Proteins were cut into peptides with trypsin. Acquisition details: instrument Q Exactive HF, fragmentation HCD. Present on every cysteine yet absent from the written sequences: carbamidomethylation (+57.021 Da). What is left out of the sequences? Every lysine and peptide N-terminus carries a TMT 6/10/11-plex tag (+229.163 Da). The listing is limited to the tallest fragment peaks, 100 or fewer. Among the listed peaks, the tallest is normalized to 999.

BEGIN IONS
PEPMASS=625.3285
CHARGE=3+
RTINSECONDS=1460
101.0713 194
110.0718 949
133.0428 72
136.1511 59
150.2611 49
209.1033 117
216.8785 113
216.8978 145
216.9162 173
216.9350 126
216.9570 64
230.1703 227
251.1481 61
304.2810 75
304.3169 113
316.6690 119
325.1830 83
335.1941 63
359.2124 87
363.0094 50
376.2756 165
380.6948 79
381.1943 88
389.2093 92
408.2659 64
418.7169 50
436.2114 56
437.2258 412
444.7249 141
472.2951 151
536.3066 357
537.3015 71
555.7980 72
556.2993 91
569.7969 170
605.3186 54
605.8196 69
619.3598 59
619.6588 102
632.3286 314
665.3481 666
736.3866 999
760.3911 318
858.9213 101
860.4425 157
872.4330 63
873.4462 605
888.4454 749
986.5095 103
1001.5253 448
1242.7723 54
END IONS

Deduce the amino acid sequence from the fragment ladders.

Precursor record: m/z 625.3285 | charge 3+ | neutral mass 1872.964 Da.

From a start of water plus a proton (19.018), the y ions read from the C-terminal end:
y1 376.2756: +357.2578 = K(+229.16)
y2 536.3066: +160.0310 = C(+57.02)
y3 665.3481: +129.0415 = E
y4 736.3866: +71.0385 = A
y5 873.4462: +137.0596 = H
Last y ion to MH+: 1000.52 = a stretch that the mass alone does not identify

b series, N-terminal residue first, counted from a proton (1.007):
b1 359.2124: +358.2051 = E with the terminal +229.16
b2 472.2951: +113.0827 = L/I
b3 632.3286: +160.0335 = C(+57.02)
b4 760.3911: +128.0625 = Q
b5 888.4454: +128.0543 = Q
b6 1001.5253: +113.0799 = L/I

The match is the peptide ELCQQIHAECK. Its calculated mass is 1872.959 Da. The ladders do not distinguish L from I.

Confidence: very strong
Peaks accounted for: y1+ at 376.2756; y2+ at 536.3066; y3+ at 665.3481; y4+ at 736.3866; y5+ at 873.4462; y5++ at 437.2258; b1+ at 359.2124; b2+ at 472.2951; b3+ at 632.3286; b4+ at 760.3911; b5+ at 888.4454; b6+ at 1001.5253; b7++ at 569.7969; b8++ at 605.3186; internal HA at 209.1033; internal IH at 251.1481; immonium Q at 101.0713; immonium H at 110.0718; immonium C(cam) at 133.0428; cleaved tag at 230.1703; b8++ isotope at 605.8196